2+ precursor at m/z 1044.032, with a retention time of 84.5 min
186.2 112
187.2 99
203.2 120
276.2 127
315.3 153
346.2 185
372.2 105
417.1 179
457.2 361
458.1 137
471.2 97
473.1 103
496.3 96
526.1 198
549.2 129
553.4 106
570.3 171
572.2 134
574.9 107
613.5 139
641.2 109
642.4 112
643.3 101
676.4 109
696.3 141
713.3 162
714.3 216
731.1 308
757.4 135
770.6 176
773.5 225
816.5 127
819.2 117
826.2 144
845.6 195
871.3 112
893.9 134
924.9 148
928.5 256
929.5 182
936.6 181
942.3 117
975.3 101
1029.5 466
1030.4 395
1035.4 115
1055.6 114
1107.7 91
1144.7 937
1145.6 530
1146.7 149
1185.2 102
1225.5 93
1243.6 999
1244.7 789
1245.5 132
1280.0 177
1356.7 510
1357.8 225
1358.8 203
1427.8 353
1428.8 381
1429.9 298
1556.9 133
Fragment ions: y5 (457.2) | y6 (570.3) | y10 (928.5) | y11 (1029.5) | y12 (1144.7) | y13 (1243.6) | y14 (1356.7) | y15 (1427.8) | b3 (315.3) | b4 (372.2) | b7-H2O (713.3) | b7-NH3 (714.3) | y5 iso1 (458.1) | y10 iso1 (929.5) | y12 iso1 (1145.6) | y13 iso1 (1244.7) | y14 iso1 (1357.8) | y15 iso1 (1428.8)
Best hit: SVQGC(cam)QAIVDTGTSLIGGPAR (prob. 99%)
Modified residues: carbamidomethylation on C5; Chemical formula: C86H147N27O31S; Backbone bonds with an ion: 10 of 20; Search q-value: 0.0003; Residues the ladder does not order: S1-Q3, C5-Q6, G12-L15, G17-R21

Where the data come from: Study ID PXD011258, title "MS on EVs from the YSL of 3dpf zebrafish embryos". The sample derives from Danio rerio. Conditions of this sample: material: extracellular vesicles. Enzyme: trypsin. Instrument = LTQ Orbitrap; fragmentation = HCD. Fragment masses are of low resolution, good to about 0.5 m/z.